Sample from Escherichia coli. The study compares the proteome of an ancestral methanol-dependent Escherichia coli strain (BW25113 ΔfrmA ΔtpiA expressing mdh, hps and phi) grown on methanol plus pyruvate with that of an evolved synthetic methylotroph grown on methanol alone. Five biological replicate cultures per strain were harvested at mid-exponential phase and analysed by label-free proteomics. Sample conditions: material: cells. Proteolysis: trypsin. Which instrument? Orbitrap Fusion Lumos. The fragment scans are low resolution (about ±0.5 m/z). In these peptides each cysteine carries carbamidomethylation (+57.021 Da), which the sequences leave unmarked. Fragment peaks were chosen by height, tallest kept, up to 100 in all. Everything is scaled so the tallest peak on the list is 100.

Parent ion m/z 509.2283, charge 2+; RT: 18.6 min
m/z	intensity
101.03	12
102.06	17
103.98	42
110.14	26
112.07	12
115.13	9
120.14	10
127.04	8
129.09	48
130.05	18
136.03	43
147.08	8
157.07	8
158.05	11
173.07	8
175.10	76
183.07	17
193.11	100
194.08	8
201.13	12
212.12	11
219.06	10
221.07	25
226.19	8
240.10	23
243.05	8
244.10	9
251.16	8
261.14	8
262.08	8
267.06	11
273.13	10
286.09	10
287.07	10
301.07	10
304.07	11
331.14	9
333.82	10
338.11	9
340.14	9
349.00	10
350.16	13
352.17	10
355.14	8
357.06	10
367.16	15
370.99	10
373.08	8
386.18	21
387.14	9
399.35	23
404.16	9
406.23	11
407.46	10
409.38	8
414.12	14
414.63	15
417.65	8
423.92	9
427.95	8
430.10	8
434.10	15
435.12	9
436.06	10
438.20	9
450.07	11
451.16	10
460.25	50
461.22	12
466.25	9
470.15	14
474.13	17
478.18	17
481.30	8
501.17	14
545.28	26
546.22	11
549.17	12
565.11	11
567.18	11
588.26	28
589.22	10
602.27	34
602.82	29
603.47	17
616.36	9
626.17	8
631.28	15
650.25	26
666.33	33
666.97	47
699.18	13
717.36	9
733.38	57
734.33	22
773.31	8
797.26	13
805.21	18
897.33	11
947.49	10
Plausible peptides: {"GYM[Oxidation]TDMKR": "75%", "GYMTDM[Oxidation]KR": "20%"}
Positional isomers that this scan does not fully resolve.
Precursor neutral mass: 1016.442 Da
Marked peaks (first sequence):
175.10  y1
434.10  y3
549.17  y4
650.25  y5
797.26  y6
399.35  y6(2+)
221.07  b2
157.07  y1-H2O
350.16  b3-H2O
193.11  a2
340.14  a3
103.98  immonium M
136.03  immonium Y